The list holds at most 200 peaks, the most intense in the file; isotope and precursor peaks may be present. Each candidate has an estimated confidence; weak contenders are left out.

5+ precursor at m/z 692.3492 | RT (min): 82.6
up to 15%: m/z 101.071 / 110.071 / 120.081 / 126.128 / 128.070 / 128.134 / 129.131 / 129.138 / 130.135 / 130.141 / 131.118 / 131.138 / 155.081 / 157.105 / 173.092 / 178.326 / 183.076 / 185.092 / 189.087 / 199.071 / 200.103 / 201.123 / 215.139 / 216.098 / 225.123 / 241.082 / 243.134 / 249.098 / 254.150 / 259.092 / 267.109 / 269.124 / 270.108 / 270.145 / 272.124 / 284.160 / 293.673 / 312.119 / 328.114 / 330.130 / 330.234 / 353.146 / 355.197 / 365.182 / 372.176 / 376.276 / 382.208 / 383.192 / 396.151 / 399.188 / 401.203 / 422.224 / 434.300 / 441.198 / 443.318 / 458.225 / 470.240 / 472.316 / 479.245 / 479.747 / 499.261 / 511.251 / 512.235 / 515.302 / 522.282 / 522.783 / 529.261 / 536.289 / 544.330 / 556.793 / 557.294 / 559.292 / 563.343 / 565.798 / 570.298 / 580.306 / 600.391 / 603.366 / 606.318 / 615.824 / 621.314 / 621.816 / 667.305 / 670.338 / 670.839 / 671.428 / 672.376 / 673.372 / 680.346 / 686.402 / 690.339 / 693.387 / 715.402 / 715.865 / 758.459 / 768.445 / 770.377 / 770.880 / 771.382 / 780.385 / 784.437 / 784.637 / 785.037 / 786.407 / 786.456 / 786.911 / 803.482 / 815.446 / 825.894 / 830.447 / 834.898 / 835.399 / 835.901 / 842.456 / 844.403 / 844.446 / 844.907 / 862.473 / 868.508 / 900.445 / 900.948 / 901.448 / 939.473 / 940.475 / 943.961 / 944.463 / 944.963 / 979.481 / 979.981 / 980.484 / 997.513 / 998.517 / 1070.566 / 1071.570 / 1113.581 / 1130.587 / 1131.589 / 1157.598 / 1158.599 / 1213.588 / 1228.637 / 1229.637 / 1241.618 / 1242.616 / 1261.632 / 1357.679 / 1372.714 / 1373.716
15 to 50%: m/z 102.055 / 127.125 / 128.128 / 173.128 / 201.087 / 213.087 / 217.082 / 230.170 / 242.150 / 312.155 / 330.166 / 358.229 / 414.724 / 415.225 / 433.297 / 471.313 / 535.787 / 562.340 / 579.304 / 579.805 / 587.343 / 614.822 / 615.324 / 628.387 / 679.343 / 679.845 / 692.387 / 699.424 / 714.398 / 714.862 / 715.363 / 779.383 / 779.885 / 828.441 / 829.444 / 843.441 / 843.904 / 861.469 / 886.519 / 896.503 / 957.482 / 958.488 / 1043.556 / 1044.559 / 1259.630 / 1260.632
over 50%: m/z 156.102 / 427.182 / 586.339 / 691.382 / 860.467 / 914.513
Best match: [+229.1629]-QIDQEK[+72.0211]SELQASLEEAEASLEHEEGK[+229.1629]
Confidence in the match: 75%
Precursor neutral mass: 3456.710 Da
Peak annotations:
- immonium Q, 101.071
- immonium E, 102.055
- immonium H, 110.071
- tag reporter, 126.128
- tag reporter, 127.125
- tag reporter, 128.128
- tag reporter, 128.134
- tag reporter, 129.131
- tag reporter, 129.138
- tag reporter, 130.135
- tag reporter, 130.141
- tag reporter, 131.138
- internal EA-CO, 173.092
- internal SL-CO, 173.128
- internal EA-H2O, 183.076
- internal SE-CO, 189.087
- internal SE-H2O, 199.071
- internal QA, 200.103
- internal EA, 201.087
- internal SL, 201.123
- internal EL-CO, 215.139
- internal SE, 217.082
- internal EL-H2O, 225.123
- whole tag, 230.170
- internal EE-H2O, 241.082
- internal LQ, 242.150
- internal EL, 243.134
- internal EH-H2O, 249.098
- internal EE, 259.092
- internal EH, 267.109
- internal AEA, 272.124
- internal EEA-H2O, 312.119
- internal EK[+72.0211]-H2O, 312.155
- internal EEA, 330.130
- internal EK[+72.0211], 330.166
- a(1), 330.234
- b(1), 358.229
- internal LEE, 372.176
- y(1), 376.276
- internal EHE, 396.151
- internal ASLE, 401.203
- y(5)++, 414.724
- y(5)++ isotope, 415.225
- y(2), 433.297
- y(2) isotope, 434.300
- a(2), 443.318
- internal QEK[+72.0211], 458.225
- y(6)-H2O++, 470.240
- b(2), 471.313
- b(2) isotope, 472.316
- y(6)++, 479.245
- y(6)++ isotope, 479.747
- b(6)++, 522.282
- b(6)++ isotope, 522.783
- y(7)++, 535.787
- y(7)++ isotope, 536.289
- y(3)-H2O, 544.330
- b(7)-H2O++, 556.793
- b(7)-H2O++ isotope, 557.294
- y(3), 562.340
- y(3) isotope, 563.343
- b(7)++, 565.798
- y(8)-H2O++, 570.298
- y(8)++, 579.304
- y(8)++ isotope, 579.805
- y(8)++ 2nd isotope, 580.306
- b(3), 586.339
- b(3) isotope, 587.343
- y(9)++, 614.822
- y(9)++ isotope, 615.324
- y(9)++ 2nd isotope, 615.824
- b(8)-H2O++, 621.314
- b(8)-H2O++ isotope, 621.816
- y(10)-H2O++, 670.338
- y(10)-H2O++ isotope, 670.839
- y(4)-H2O, 673.372
- y(10)++, 679.343
- y(10)++ isotope, 679.845
- y(10)++ 2nd isotope, 680.346
- a(4), 686.402
- b(4), 714.398
- y(11)++, 714.862
- y(11)++ isotope, 715.363
- b(4) isotope, 715.402
- y(11)++ 2nd isotope, 715.865
- y(12)-H2O++, 770.377
- y(12)-H2O++ isotope, 770.880
- y(12)-H2O++ 2nd isotope, 771.382
- y(12)++, 779.383
- y(12)++ isotope, 779.885
- y(12)++ 2nd isotope, 780.385
- b(11)++, 786.407
- a(5), 815.446
- y(5), 828.441
- y(5) isotope, 829.444
- y(5) 2nd isotope, 830.447
- y(13)-H2O++, 834.898
- y(13)-NH3++, 835.399
- y(13)-NH3++ isotope, 835.901
- b(5), 843.441
- y(13)++, 843.904
- y(13)++ isotope, 844.403
- b(5) isotope, 844.446
- y(13)++ 2nd isotope, 844.907
- y(14)++, 900.445
- y(6)-H2O, 939.473
- y(6)-H2O isotope, 940.475
- y(15)++, 943.961
- y(15)++ isotope, 944.463
- y(15)++ 2nd isotope, 944.963
- y(6), 957.482
- y(6) isotope, 958.488
- y(16)++, 979.481
- y(16)++ isotope, 979.981
- y(16)++ 2nd isotope, 980.484
- b(6), 1043.556
- b(6) isotope, 1044.559
- y(7), 1070.566
- y(7) isotope, 1071.570
- b(7), 1130.587
- b(7) isotope, 1131.589
- y(8), 1157.598
- y(8) isotope, 1158.599
- y(9), 1228.637
- y(9) isotope, 1229.637
- b(8)-H2O, 1241.618
- b(8)-H2O isotope, 1242.616
- b(8), 1259.630
- b(8) isotope, 1260.632
- b(8) 2nd isotope, 1261.632
- y(10), 1357.679
- b(9), 1372.714
- b(9) isotope, 1373.716

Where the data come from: Sampled organism(s): Mus musculus. Recorded for this sample: strain: C57BL/6J; material: quadriceps muscle; extract: TiO2 phosphopeptide enrichment (acetyl-lysine flow-through); sex: female; mixed groups: young, aged, aged + Corylin, pooled reference. The proteins were cleaved with trypsin. Acquisition was done on Orbitrap Fusion Lumos.